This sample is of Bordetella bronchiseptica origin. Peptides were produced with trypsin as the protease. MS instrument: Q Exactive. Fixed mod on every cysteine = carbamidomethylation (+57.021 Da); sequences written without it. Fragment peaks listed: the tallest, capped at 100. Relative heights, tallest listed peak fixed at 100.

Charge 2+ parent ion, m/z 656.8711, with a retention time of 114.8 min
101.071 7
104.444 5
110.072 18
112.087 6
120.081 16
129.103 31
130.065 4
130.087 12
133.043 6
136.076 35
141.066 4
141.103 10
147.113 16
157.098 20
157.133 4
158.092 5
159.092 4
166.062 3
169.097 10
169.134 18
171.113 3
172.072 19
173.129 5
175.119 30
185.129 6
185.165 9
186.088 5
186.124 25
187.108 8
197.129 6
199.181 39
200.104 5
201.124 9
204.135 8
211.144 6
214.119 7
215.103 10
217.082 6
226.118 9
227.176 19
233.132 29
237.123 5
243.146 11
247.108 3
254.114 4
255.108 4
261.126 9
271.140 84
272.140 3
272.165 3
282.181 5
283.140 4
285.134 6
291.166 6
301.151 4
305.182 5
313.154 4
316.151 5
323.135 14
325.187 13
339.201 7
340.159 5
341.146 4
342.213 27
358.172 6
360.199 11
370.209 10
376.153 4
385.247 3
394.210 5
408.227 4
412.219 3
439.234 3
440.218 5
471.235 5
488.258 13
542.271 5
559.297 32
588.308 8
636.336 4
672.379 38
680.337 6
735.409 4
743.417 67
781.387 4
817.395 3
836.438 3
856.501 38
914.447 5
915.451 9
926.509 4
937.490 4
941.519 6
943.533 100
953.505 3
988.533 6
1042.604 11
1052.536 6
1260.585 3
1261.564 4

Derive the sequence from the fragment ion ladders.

The neutral mass calculated from the precursor m/z 656.8711 and charge 2+ is 1311.728 Da.

y ladder (C-terminus first), start = water + proton (19.018):
y1 175.119: +156.101 = R
y3 360.199: +185.080 = a gap consistent with A + N, or G + Q
y4 488.258: +128.059 = Q
y5 559.297: +71.039 = A
y6 672.379: +113.082 = L/I
y7 743.417: +71.038 = A
y8 856.501: +113.084 = L/I
y9 943.533: +87.032 = S
y10 1042.604: +99.071 = V
Remaining mass between the last y ion and MH+: 270.13 = a gap consistent with N + R

Start at 1.007 (a proton) and follow the b series from the N-terminus:
b 157.098: +156.091 = a gap consistent with R, or G + V
b 271.140: +114.042 = N
b 370.209: +99.069 = V

Sequence with mass gaps: <156.091>NVSLALAQ<185.080>R. L = Leu or Ile.

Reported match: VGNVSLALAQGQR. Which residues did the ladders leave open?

The gap of 156.091 is VG, calculated 156.090.
The gap of 185.080 is GQ, calculated 185.080.
The peptide's calculated mass is 1311.726 Da.

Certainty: secure, 99%
Peak annotations: 101.071 immonium Q; 112.087 immonium R-NH3; 129.103 a_2; 157.098 b_2; 157.133 int(LA-CO); 158.092 y_1-NH3; 169.097 int(VS-H2O); 172.072 int(GN); 173.129 int(SL-CO); 175.119 y_1; 185.129 int(LA); 186.088 int(QG); 186.124 int(NV-CO); 187.108 int(VS); 200.104 int(AQ); 201.124 int(SL); 214.119 int(NV); 243.146 a_3; 254.114 b_3-NH3; 271.140 b_3; 283.140 int(NVS-H2O); 301.151 int(NVS); 342.213 a_4; 358.172 int(GNVS); 360.199 y_3; 370.209 b_4; 385.247 int(SLAL); 439.234 b_5-H2O; 440.218 b_5-NH3; 471.235 y_4-NH3; 488.258 y_4; 542.271 y_5-NH3; 559.297 y_5; 672.379 y_6; 743.417 y_7; 856.501 y_8; 926.509 y_9-NH3; 943.533 y_9; 1042.604 y_10
Further peaks fit a co-eluting peptide: IIVDTYGGACPHGGGAFSGK [z=3] - 147.113 y_1; 204.135 y_2; 227.176 b_2; 291.166 y_3; 680.337 y_8; 817.395 y_9; 914.447 y_10